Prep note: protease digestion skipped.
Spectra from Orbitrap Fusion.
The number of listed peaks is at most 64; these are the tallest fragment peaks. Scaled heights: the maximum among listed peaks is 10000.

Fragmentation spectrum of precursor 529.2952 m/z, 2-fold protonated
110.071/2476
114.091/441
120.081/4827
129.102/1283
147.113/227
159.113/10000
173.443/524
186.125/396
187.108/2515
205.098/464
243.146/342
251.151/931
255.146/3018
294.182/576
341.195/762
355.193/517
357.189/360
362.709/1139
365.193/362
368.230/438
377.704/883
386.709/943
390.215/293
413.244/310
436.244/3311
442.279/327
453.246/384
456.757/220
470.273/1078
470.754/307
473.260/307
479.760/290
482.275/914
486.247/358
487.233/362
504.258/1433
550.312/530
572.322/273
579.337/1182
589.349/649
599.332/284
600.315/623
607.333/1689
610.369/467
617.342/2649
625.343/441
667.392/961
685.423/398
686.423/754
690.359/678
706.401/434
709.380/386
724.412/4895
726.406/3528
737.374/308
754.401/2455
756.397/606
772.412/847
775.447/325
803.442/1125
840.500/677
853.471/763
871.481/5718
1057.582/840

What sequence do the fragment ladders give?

Precursor neutral mass is 1056.576 Da (m/z 529.2952, charge state 2+).

Here is the y series, read from the C-terminus and starting from water plus a proton (19.018):
y2 255.146: +236.128 = a gap that could be H + V
y3 368.230: +113.084 = L/I
y4 482.275: +114.045 = N
y5 610.369: +128.094 = K
y6 667.392: +57.023 = G
y7 724.412: +57.020 = G
y8 871.481: +147.069 = F
Intact peptide (MH+) less the final y ion: 186.10 = a gap that could be S + V

In the b series, reading runs from the N-terminus and begins at a proton (1.007):
b2 187.108: +186.101 = a gap that could be S + V
b 690.359: +503.251 = a stretch that the mass alone does not identify
b 803.442: +113.083 = L/I
MH+ less water exceeds the last b ion by 236.13, corresponding to a gap that could be H + V

Putting the steps together: <186.101>FGGKNL<236.128>. This is not a full sequence. Any L could be I.

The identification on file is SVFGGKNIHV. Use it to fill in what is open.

SV weighs 186.100, for the gap of 186.101.
HV weighs 236.127, for the gap of 236.128.
Whole peptide: calculated 1056.572 Da, measured 1056.576.

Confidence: almost certain, 99%
Fragment matches: 110.071 immonium H | 120.081 immonium F | 159.113 a2 | 186.125 GK internal | 187.108 b2 | 205.098 FG internal | 243.146 KN internal | 251.151 IH internal | 255.146 y2 | 357.189 GGKN internal | 362.709 y7(2+) | 365.193 NIH internal | 368.230 y3 | 390.215 FGGK internal | 436.244 y8(2+) | 470.754 b9(2+) | 482.275 y4 | 610.369 y5 | 667.392 y6 | 690.359 b7 | 724.412 y7 | 775.447 a8 | 803.442 b8 | 871.481 y8 | 1057.582 p